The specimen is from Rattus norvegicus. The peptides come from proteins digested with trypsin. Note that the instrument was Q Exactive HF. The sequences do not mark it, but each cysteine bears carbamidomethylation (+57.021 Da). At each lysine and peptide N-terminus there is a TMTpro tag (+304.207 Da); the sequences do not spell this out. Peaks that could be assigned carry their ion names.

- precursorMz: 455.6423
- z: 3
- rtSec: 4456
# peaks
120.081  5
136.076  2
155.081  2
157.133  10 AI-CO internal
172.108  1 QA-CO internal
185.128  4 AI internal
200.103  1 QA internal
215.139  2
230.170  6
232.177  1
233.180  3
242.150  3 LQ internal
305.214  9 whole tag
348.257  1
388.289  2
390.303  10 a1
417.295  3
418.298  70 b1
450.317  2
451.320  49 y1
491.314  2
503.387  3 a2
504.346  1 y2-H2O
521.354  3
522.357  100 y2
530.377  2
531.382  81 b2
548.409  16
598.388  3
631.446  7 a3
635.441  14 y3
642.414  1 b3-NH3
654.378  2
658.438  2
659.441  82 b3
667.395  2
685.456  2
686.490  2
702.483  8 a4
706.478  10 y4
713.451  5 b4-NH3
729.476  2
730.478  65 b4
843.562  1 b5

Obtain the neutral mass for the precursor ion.
Taking the proton mass 1.00728 off the m/z and then multiplying by 3 gives 1363.905 Da.

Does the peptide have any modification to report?
None.

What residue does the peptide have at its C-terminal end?
Lysine (K).

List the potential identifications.
1. LLQAIAK [99%]

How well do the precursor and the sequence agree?
We calculate m/z 455.6422, so the error is +0.2 ppm.